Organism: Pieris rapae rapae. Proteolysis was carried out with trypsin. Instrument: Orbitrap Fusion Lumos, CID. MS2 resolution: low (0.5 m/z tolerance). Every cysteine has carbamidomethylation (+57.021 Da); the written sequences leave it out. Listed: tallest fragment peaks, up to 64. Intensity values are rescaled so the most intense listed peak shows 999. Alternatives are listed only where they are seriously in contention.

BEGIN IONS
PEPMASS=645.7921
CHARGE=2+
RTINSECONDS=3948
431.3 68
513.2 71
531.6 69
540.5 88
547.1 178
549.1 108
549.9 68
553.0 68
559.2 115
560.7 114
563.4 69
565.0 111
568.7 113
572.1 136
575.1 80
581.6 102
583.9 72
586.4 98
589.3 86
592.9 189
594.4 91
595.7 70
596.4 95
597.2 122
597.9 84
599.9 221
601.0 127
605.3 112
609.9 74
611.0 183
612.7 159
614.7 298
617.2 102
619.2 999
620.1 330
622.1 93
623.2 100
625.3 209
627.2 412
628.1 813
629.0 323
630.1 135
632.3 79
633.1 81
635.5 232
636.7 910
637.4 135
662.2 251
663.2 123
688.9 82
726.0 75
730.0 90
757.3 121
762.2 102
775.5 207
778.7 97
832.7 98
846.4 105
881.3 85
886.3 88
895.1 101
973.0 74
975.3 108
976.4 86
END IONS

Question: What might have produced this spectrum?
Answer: DAEEALDSLDGR, secure, 99%

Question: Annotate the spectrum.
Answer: y5 547.1, y6 +D 662.2, y8 +AL 846.4, y9 +E 975.3, y10++ +E 553.0, b7-H2O 726.0, precursor-H2O++ 636.7, y6 isotope 663.2, y9 isotope 976.4

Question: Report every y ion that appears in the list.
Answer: y5, y6, y8, y9 and y10.

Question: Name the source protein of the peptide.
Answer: Serine/arginine-rich splicing factor 2 (PIBRA_LOCUS2437, A0A9P0SZ71, Pieris brassicae), residues 67 to 78; number of other genes with the same peptide: 1.